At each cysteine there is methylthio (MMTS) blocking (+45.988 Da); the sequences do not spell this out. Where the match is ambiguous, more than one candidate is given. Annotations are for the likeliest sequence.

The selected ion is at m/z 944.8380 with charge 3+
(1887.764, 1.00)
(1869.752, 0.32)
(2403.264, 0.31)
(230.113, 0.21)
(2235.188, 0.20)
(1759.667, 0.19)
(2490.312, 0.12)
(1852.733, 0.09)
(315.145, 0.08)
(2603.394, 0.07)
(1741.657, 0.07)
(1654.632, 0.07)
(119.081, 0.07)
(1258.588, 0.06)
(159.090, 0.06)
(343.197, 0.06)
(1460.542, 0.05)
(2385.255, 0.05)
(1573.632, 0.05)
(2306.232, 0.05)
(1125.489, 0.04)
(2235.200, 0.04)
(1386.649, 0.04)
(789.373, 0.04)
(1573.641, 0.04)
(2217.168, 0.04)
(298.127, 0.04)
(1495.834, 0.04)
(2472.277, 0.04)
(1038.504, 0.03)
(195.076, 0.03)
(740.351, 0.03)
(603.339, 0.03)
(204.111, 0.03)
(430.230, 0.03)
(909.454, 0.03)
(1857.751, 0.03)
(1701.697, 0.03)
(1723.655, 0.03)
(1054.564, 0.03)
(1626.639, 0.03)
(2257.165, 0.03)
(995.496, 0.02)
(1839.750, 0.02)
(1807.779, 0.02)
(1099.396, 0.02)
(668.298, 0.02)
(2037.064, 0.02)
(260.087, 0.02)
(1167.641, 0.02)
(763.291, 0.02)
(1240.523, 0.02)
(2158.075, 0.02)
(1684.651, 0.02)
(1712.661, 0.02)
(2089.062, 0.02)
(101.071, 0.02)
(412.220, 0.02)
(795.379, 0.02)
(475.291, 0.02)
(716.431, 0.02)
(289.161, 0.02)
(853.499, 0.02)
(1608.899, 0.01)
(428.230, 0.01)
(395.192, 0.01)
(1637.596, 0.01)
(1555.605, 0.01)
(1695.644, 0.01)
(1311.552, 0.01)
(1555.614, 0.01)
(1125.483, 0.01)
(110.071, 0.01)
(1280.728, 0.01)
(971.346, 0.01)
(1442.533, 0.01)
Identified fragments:
| m/z | ion |
|---|---|
| 2403.264 | y22 |
| 230.113 | b2 |
| 2235.188 | y20 |
| 2490.312 | y23 |
| 2603.394 | y24 |
| 343.197 | b3 |
| 2385.255 | y22-H2O |
| 2306.232 | y21 |
| 2217.168 | y20-H2O |
| 1495.834 | y13 |
| 2472.277 | y23-H2O |
| 603.339 | y5 |
| 430.230 | b4 |
| 1054.564 | y9 |
| 2037.064 | y18 |
| 1167.641 | y10 |
| 101.071 | imm(Q) |
| 412.220 | b4-H2O |
| 475.291 | y4 |
| 716.431 | y6 |
| 853.499 | y7 |
| 1608.899 | y14 |
| 110.071 | imm(H) |
| 1280.728 | y11 |
Rank 1: TQLSPAPTGSFHISQLLNSHIQTQVK, 0.99
Mods: none; Chemical formula: C125H202N36O39; Precursor error: -0.3 ppm; Intensity explained: 32%; Backbone bonds with an ion: 15 of 25; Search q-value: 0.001

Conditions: The sample material stems from Acipenser baerii. The digest was prepared with trypsin. MS used: Orbitrap Exploris 480.